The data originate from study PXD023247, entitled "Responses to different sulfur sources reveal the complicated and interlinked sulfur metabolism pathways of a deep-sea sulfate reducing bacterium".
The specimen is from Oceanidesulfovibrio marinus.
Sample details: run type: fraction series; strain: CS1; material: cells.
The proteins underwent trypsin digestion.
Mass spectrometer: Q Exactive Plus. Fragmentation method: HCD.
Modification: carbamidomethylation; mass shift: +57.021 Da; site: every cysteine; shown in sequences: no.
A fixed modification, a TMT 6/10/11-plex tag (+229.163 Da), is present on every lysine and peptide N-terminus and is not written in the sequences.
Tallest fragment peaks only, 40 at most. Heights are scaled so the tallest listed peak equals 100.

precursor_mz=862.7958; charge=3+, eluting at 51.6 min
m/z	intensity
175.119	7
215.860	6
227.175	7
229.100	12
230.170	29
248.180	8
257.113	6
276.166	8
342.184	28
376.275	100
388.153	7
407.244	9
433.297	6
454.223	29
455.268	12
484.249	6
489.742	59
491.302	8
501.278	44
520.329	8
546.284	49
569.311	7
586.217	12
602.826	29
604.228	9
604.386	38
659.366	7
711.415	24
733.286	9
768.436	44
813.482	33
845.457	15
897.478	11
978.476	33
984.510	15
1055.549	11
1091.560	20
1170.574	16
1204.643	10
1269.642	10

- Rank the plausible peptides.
  SLSM[Oxidation]ADGALLLVDASEGPLPQTR
Match confidence: high
Competing matches: none

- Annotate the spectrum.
  y(1) = 175.119; y(2) = 276.166; y(4) = 501.278; y(6) = 711.415; y(7) = 768.436; y(8) = 897.478; y(9) = 984.510; y(10) = 1055.549; y(11) = 1170.574; y(12) = 1269.642; b(8) = 978.476; b(9) = 1091.560; b(10) = 1204.643; y(4)-NH3 = 484.249; intact tag = 230.170

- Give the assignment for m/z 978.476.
  Assignment for m/z 978.476: b(8), i.e. the first 8 residues (SLSMADGA), charge 1+.

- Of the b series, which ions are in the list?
  b8, b9 and b10.

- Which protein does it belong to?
  Large ribosomal subunit assembly factor BipA (typA, A0A6P1ZH34), residues 89 to 111.